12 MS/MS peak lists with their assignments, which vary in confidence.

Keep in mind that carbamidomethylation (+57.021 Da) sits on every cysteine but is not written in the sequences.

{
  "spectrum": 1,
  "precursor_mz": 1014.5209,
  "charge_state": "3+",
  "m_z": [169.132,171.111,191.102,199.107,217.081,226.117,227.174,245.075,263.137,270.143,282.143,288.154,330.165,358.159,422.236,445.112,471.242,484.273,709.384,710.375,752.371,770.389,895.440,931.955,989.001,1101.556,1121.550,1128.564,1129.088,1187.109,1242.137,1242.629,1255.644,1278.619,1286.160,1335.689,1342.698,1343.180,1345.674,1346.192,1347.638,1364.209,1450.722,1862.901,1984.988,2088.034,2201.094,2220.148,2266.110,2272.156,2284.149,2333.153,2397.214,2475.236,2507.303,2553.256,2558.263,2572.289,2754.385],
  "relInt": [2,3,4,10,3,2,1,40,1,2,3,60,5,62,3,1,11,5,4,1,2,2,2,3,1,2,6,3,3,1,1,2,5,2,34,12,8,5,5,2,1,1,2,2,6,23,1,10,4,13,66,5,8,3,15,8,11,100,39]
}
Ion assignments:
| m/z | ion |
|---|---|
| 171.111 | internal PT-CO |
| 191.102 | y2 |
| 199.107 | internal PT |
| 217.081 | a2 |
| 226.117 | internal PQ |
| 227.174 | internal IL |
| 245.075 | b2 |
| 270.143 | y3-H2O |
| 288.154 | y3 |
| 330.165 | a3 |
| 358.159 | b3 |
| 422.236 | internal PQPV |
| 471.242 | b4 |
| 484.273 | y5 |
| 709.384 | y7 |
| 752.371 | b7-H2O |
| 770.389 | b7 |
| 1121.550 | y11 |
| 1187.109 | y23(2+) |
| 1286.160 | y25(2+) |
| 1342.698 | y26(2+) |
| 2272.156 | y22 |
| 2333.153 | b22 |
| 2507.303 | y25-CH4SO |
| 2558.263 | b24 |
| 2754.385 | b26 |
Matches:
* DEILPTTPISEQKGGKPEPPAM(ox)PQPVPTA - 90%
Modifications: oxidation on M22; Order taken from the database: D1-E2, P5-T6, P8-E18, P19-M22, P23-Q24, P25-V26, T28-A29

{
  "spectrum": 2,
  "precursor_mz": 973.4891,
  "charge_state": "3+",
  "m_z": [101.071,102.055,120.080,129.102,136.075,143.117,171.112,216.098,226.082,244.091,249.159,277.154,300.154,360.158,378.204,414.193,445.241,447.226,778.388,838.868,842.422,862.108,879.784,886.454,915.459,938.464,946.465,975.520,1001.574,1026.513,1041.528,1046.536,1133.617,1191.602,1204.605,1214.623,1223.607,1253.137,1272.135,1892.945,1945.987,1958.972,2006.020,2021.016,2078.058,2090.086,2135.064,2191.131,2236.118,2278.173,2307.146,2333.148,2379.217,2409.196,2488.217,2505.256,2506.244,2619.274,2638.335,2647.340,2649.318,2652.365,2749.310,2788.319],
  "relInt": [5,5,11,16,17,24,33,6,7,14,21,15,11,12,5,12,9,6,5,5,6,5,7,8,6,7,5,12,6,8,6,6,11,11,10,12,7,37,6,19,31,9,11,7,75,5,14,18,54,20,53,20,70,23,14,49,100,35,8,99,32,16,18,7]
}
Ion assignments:
| m/z | ion |
|---|---|
| 101.071 | imm Q |
| 102.055 | imm E |
| 120.080 | imm F |
| 129.102 | y1-H2O |
| 143.117 | a2 |
| 171.112 | b2 |
| 300.154 | b3 |
| 414.193 | b4 |
| 938.464 | y17-NH3(2+) |
| 1026.513 | b10 |
| 1133.617 | y10 |
| 1204.605 | y22(2+) |
| 1253.137 | y23(2+) |
| 1892.945 | y17 |
| 2006.020 | y18 |
| 2135.064 | y19 |
| 2236.118 | y20 |
| 2307.146 | y21 |
| 2488.217 | y23-NH3 |
| 2505.256 | y23 |
| 2506.244 | y23 13C |
| 2619.274 | y24 |
Matches:
* AVENPTATEIQDVCSAVGLNAFLEKNK - 90%
Modifications: only the fixed ones; Order taken from the database: A1-V2, Q11-V17, G18-K27

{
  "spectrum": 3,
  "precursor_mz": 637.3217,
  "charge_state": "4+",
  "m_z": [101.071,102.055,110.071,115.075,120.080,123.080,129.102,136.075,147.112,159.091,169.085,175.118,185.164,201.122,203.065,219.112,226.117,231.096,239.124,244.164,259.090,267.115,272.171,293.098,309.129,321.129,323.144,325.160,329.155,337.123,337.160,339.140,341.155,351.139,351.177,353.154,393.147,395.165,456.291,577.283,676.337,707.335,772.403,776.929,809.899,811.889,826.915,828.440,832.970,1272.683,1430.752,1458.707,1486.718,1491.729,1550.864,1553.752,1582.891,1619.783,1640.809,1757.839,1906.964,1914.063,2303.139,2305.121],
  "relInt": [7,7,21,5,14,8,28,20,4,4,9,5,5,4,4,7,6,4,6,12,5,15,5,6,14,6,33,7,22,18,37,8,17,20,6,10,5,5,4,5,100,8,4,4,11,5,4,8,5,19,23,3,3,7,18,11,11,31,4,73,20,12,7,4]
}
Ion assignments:
| m/z | ion |
|---|---|
| 102.055 | imm E |
| 110.071 | imm H |
| 136.075 | imm Y |
| 159.091 | imm W |
| 175.118 | y1 |
| 226.117 | b2-H2O |
| 339.140 | b6-NH3(2+) |
| 676.337 | y6 |
| 707.335 | y12(2+) |
| 772.403 | y7-NH3 |
| 1491.729 | b13 |
| 1640.809 | y14 |
| 1757.839 | b15 |
| 2303.139 | y20 |
Matches:
* DKGEYTLVVKWGDEHIPGSPYR - 90%
Modifications: none; Order taken from the database: D1-K2, G3-V8, V9-K10, W11-D13, E14-H15, P17-Y21

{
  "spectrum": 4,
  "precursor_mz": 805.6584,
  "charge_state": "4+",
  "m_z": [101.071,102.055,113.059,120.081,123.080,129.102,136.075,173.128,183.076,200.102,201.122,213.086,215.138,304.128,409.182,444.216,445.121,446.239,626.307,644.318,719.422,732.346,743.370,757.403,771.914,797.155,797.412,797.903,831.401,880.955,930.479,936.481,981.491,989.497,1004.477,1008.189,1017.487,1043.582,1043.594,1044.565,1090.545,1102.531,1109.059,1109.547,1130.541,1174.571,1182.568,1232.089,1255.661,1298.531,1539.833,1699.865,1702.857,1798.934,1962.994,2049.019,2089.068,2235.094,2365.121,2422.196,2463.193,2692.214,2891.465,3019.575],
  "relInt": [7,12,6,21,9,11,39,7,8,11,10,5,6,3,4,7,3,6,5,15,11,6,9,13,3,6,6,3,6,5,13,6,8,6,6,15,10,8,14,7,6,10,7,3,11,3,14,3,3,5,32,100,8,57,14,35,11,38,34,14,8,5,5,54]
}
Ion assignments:
| m/z | ion |
|---|---|
| 101.071 | imm Q |
| 102.055 | imm E |
| 120.081 | imm F |
| 129.102 | y1-H2O |
| 136.075 | imm Y |
| 173.128 | a2 |
| 201.122 | b2 |
| 626.307 | b6-H2O |
| 644.318 | b6 |
| 757.403 | b7 |
| 981.491 | y16(2+) |
| 1109.547 | y19-NH3(2+) |
| 1182.568 | y20(2+) |
| 1232.089 | y21(2+) |
| 1539.833 | y13 |
| 1699.865 | y14 |
| 1798.934 | y15 |
| 2049.019 | y17 |
| 2235.094 | y19 |
| 2463.193 | y21 |
Matches:
* ISSLDQLVEGESYVCGSIEPFKKLEYTK - 90%
Modifications: only the fixed ones; Order taken from the database: I1-S2, S3-Q6, G10-E11, G16-K28

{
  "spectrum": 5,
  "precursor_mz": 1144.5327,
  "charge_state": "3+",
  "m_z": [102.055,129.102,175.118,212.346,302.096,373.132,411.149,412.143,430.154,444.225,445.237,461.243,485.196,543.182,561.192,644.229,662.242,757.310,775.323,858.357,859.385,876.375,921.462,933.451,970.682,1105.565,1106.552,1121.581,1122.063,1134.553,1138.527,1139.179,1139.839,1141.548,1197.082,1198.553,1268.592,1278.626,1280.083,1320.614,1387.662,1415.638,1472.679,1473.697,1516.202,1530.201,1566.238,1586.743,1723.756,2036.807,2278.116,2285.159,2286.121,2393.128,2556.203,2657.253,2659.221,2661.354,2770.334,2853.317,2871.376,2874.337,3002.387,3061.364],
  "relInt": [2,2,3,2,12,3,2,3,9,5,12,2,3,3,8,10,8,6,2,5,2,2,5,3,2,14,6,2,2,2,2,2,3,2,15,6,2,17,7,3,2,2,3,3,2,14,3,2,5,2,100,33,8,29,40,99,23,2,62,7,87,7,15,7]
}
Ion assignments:
| m/z | ion |
|---|---|
| 102.055 | imm E |
| 175.118 | y1 |
| 302.096 | b3 |
| 373.132 | b4 |
| 412.143 | b5-H2O |
| 430.154 | b5 |
| 444.225 | y4-NH3 |
| 461.243 | y4 |
| 543.182 | b6-H2O |
| 561.192 | b6 |
| 644.229 | b7-H2O |
| 662.242 | b7 |
| 757.310 | b8-H2O |
| 775.323 | b8 |
| 858.357 | b9-H2O |
| 876.375 | b9 |
| 921.462 | y8 |
| 1105.565 | y10 |
| 1138.527 | p-H2O(3+) |
| 1197.082 | y22(2+) |
| 1278.626 | y23(2+) |
| 1320.614 | y24-NH3(2+) |
| 1530.201 | y28(2+) |
| 1586.743 | y14 |
| 2278.116 | y21 |
| 2393.128 | y22 |
| 2556.203 | y23 |
| 2657.253 | y24 |
| 2770.334 | y25 |
| 2871.376 | y26 |
| 3002.387 | y27 |
Matches:
* DGEAGMTLTYDPTTAALHNGFYPSPYSIATNR - 90%
Modifications: none; From protein: RNA-binding motif, single-stranded-interacting protein 1 (Rbms1, Q91W59); Order taken from the database: D1-E3, P12-H18, N19-Y22, P23-S24, P25-I28, A29-N31

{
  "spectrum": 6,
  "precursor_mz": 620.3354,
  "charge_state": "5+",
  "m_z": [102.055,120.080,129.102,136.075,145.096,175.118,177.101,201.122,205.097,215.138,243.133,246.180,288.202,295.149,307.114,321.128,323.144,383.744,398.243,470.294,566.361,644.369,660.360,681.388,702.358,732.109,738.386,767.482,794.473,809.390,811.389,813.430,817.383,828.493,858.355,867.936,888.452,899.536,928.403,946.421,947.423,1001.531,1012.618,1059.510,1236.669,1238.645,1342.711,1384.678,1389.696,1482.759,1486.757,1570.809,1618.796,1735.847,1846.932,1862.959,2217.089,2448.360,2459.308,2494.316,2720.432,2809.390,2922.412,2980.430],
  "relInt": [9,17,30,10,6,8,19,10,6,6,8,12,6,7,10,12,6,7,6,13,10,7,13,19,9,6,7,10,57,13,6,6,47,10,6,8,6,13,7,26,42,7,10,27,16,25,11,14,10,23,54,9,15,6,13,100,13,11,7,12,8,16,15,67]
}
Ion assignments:
| m/z | ion |
|---|---|
| 120.080 | imm F |
| 175.118 | y1 |
| 177.101 | a2 |
| 205.097 | b2 |
| 899.536 | y8 |
| 1012.618 | y9 |
| 1236.669 | b13-NH3 |
| 1238.645 | y23-H2O(2+) |
| 1389.696 | y12 |
| 1486.757 | y13 |
| 2494.316 | y23 |
Matches:
* GFTAAGVLSAHKIIASSPDM(ox)DLPTVSALRR - 60%

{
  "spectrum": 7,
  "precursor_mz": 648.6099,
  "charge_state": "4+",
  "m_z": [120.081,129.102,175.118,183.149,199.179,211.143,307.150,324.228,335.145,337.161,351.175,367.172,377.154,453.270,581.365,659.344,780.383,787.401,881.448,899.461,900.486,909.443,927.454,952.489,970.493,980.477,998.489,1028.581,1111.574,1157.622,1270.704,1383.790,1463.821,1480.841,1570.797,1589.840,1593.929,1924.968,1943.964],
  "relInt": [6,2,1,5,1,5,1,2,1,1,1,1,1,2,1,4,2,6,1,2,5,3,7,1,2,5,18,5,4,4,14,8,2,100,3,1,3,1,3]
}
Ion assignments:
| m/z | ion |
|---|---|
| 120.081 | imm F |
| 175.118 | y1 |
| 183.149 | internal IP-CO |
| 211.143 | internal IP |
| 324.228 | internal IPL |
| 453.270 | internal PLIE |
| 581.365 | internal PLIEK |
| 659.344 | y6 |
| 780.383 | b8 |
| 787.401 | y7 |
| 899.461 | a9 |
| 900.486 | y8 |
| 909.443 | b9-H2O |
| 927.454 | b9 |
| 970.493 | a10 |
| 980.477 | b10-H2O |
| 998.489 | b10 |
| 1028.581 | y9 |
| 1111.574 | b11 |
| 1157.622 | y10 |
| 1270.704 | y11 |
| 1383.790 | y12 |
| 1463.821 | y13-NH3 |
| 1480.841 | y13 |
| 1593.929 | y14 |
Matches:
* TGTGKTFSFAIPLIEKLQGGLQER - 99%
Modifications: none; From protein: Nucleolar RNA helicase 2 (Ddx21, Q9JIK5); Order taken from the database: T1-S8, G19-E23

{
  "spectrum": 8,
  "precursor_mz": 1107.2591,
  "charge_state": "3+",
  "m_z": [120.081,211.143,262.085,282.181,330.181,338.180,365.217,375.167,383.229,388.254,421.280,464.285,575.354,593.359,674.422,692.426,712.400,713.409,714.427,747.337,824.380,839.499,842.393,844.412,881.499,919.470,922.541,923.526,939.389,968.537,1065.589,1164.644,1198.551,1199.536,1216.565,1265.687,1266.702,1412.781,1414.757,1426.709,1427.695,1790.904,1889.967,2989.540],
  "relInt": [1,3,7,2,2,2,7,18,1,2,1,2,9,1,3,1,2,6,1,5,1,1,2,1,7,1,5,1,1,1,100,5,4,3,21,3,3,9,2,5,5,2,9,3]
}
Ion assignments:
| m/z | ion |
|---|---|
| 120.081 | imm F |
| 211.143 | internal IP |
| 262.085 | b2 |
| 282.181 | internal PLA |
| 375.167 | b3 |
| 383.229 | internal PLAT |
| 388.254 | y3 |
| 421.280 | internal PLPL |
| 593.359 | internal PLPLAT |
| 713.409 | y6 |
| 747.337 | b7 |
| 881.499 | y8 |
| 968.537 | y9 |
| 1065.589 | y10 |
| 1164.644 | y11 |
| 1198.551 | b11-H2O |
| 1199.536 | b11-NH3 |
| 1216.565 | b11 |
| 1265.687 | y12 |
| 1412.781 | y13 |
| 1426.709 | b13 |
| 1790.904 | b17-H2O |
| 1889.967 | b18-H2O |
Matches:
* M(ox)NIPSTSPWSVPLPLATVFTVPSPAPEVQLK - 90%
Modifications: oxidation on M1; From protein: Nuclear pore complex protein Nup98-Nup96 (Nup98, Q6PFD9); Order taken from the database: M1-N2, P4-S7, P8-V11, P12-L13, P14-V18, P24-A25, P26-V28, Q29-K31

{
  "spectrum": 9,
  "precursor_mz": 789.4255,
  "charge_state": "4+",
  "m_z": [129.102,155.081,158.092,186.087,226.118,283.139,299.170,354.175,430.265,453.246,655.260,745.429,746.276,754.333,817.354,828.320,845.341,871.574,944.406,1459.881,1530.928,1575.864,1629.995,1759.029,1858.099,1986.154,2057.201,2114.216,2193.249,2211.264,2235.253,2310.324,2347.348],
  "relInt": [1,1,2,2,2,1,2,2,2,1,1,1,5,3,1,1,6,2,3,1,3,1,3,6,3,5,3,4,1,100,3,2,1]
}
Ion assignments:
| m/z | ion |
|---|---|
| 129.102 | y1-H2O |
| 155.081 | internal PG |
| 158.092 | a2 |
| 186.087 | b2 |
| 226.118 | internal PGA |
| 283.139 | internal PGAG |
| 299.170 | b3 |
| 354.175 | internal PGAGA |
| 430.265 | y4 |
| 453.246 | internal PGAGAV |
| 746.276 | b7 |
| 817.354 | a8 |
| 828.320 | b8-NH3 |
| 845.341 | b8 |
| 944.406 | b9 |
| 1459.881 | y13 |
| 1530.928 | y14 |
| 1629.995 | y15 |
| 1759.029 | y16 |
| 1858.099 | y17 |
| 1986.154 | y19 |
| 2057.201 | y20 |
| 2114.216 | y21 |
| 2193.249 | y22-H2O |
| 2211.264 | y22 |
| 2310.324 | y23 |
Matches:
* NAIDDGCVVPGAGAVEVALAEALIKYKPSVK - 90%
Modifications: only the fixed ones; From protein: T-complex protein 1 subunit zeta (Cct6a, P80317); Order taken from the database: N1-A2, D4-C7, G13-A14, L19-K27, P28-K31

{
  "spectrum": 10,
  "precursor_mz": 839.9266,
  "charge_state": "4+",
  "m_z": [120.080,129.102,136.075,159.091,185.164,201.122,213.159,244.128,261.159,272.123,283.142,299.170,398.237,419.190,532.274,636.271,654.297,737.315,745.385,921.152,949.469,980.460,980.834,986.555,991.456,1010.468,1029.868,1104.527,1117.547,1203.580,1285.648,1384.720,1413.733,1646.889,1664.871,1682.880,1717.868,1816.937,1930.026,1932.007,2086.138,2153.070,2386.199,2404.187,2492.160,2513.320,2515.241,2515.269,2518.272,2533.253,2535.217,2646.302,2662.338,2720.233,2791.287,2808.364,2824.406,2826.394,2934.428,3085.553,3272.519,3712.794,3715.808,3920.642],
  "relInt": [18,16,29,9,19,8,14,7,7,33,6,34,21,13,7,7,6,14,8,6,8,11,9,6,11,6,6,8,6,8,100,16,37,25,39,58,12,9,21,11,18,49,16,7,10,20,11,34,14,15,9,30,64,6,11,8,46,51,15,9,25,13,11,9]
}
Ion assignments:
| m/z | ion |
|---|---|
| 120.080 | imm F |
| 129.102 | y1-H2O |
| 136.075 | imm Y |
| 201.122 | y2-NH3 |
| 244.128 | a3 |
| 272.123 | b3 |
| 419.190 | b4 |
| 532.274 | b5 |
| 1717.868 | y17 |
| 1816.937 | y18 |
| 1930.026 | y19 |
| 2086.138 | y21 |
| 2515.269 | y25 |
| 2662.338 | y26 |
| 2808.364 | y27-NH3 |
| 3085.553 | y29 |
Matches:
* DGVFLYFEDNAGVIVNNKGEM(ox)KGSAITGPVAK - 90%
Modifications: oxidation on M21; From protein: Large ribosomal subunit protein uL14 (RPL23, P62829); Order taken from the database: D1-V3, E8-A11, G12-V13, N16-K32

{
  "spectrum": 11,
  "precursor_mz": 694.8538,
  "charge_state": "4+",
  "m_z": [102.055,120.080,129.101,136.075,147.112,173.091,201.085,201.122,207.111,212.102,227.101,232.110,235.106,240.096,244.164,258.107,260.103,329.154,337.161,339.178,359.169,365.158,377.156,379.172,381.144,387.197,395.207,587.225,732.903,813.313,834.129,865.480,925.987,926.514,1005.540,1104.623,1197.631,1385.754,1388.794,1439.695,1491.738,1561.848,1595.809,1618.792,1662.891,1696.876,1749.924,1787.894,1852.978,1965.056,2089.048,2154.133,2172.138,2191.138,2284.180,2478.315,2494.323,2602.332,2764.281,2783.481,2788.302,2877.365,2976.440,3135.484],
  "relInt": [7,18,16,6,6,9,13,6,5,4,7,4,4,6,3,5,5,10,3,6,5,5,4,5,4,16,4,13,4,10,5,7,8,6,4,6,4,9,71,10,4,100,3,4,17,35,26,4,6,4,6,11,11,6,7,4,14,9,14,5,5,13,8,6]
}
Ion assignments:
| m/z | ion |
|---|---|
| 102.055 | imm E |
| 120.080 | imm F |
| 129.101 | y1-H2O |
| 147.112 | y1 |
| 173.091 | a2 |
| 201.085 | b2 |
| 359.169 | internal PNF |
| 587.225 | b5 |
| 732.903 | y13(2+) |
| 813.313 | b7 |
| 925.987 | y17(2+) |
| 1104.623 | y10 |
| 1561.848 | y14 |
| 1662.891 | y15 |
| 1749.924 | y16 |
| 2172.138 | y20-H2O |
Matches:
* AEEQEPELTSTPNFVVEVTKTDGKK - 90%
Modifications: none; From protein: Complement component 1 Q subcomponent-binding protein, mitochondrial (C1qbp, Q8R5L1); Order taken from the database: A1-E2, E3-E5, P6-E7, N13-V15, V16-K24

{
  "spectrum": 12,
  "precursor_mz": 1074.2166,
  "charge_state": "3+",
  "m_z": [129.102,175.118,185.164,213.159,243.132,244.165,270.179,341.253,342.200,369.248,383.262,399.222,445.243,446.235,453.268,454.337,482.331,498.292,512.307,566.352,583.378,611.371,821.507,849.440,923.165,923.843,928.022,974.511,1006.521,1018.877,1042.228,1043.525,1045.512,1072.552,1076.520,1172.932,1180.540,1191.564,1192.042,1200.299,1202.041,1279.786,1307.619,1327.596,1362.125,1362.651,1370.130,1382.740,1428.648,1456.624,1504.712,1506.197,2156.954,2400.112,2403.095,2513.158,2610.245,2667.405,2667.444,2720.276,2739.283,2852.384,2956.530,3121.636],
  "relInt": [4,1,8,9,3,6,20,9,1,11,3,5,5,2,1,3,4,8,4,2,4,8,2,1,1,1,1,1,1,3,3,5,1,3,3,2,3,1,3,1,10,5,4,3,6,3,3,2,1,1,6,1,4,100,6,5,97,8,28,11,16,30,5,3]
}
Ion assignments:
| m/z | ion |
|---|---|
| 129.102 | y1-H2O |
| 185.164 | a2 |
| 213.159 | b2 |
| 243.132 | internal LE |
| 244.165 | y2 |
| 270.179 | b3 |
| 341.253 | a4 |
| 342.200 | internal VLE |
| 369.248 | b4 |
| 383.262 | internal IGVL |
| 399.222 | internal GVLE |
| 453.268 | internal LEPL |
| 454.337 | a5 |
| 482.331 | b5 |
| 583.378 | a6 |
| 611.371 | b6 |
| 821.507 | b8 |
| 849.440 | y8 |
| 1180.540 | y11 |
| 1191.564 | y21-H2O(2+) |
| 1192.042 | y21-NH3(2+) |
| 1327.596 | y12 |
| 2400.112 | y21 |
| 2610.245 | y23 |
| 2739.283 | y24 |
| 2852.384 | y25 |
Matches:
* VIGVLEPLPPEDYTKLEFSDETFGSNVPK - 90%
Modifications: none; From protein: Elongation factor G, mitochondrial (Gfm1, Q8K0D5); Order taken from the database: V1-I2, P7-L8, P9-E17, S19-E21, T22-V27, P28-K29

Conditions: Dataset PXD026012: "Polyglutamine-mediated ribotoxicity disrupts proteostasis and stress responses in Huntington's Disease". Species listed for the study: Homo sapiens and Mus musculus. Polysome or detergent-resistant aggregate proteins precipitated with methanol-chloroform, reduced, alkylated and trypsin digested in urea. Peptides were separated by nanoLC on a C18 EASY-Spray column and analysed by data-dependent MS/MS on a Q Exactive Plus or Orbitrap Elite. Proteins were proteolysed with trypsin. Peaks come from MaxQuant's processed lists, in which most multiply charged fragments are given as 1+.